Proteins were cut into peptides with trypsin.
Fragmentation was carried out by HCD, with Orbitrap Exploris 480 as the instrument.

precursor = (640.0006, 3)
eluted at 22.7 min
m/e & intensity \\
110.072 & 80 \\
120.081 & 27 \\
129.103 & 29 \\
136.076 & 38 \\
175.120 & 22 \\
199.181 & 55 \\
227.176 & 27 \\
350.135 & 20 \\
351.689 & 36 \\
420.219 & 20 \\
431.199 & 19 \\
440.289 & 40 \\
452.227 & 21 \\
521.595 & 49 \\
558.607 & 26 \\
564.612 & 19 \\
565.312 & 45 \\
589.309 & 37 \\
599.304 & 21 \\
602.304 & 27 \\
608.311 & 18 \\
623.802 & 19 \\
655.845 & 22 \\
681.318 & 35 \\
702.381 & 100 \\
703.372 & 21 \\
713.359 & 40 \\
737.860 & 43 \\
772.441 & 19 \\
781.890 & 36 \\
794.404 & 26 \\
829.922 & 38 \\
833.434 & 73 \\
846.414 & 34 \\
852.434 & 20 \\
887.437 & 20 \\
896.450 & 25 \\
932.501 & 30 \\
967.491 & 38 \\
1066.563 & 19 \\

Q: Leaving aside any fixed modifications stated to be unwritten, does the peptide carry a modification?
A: Modifications to report: none.

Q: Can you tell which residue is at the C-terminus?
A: Arginine (R)

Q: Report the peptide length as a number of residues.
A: 16 residues long.

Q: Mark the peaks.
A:
  110.072 immonium H
  136.076 immonium Y
  175.120 y1
  199.181 a2
  227.176 b2
  351.689 y5 2+
  420.219 y6 2+
  452.227 y3
  521.595 y13 3+
  564.612 y14 3+
  565.312 y4
  599.304 y10 2+
  602.304 y15 3+
  608.311 b5
  655.845 y11 2+
  713.359 y12 2+
  781.890 y13 2+
  846.414 y14 2+
  852.434 b7
  896.450 y7
  967.491 y8
  1066.563 y9

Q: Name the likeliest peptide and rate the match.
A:
1. LLEHDIMVAGHHINYR, 0.99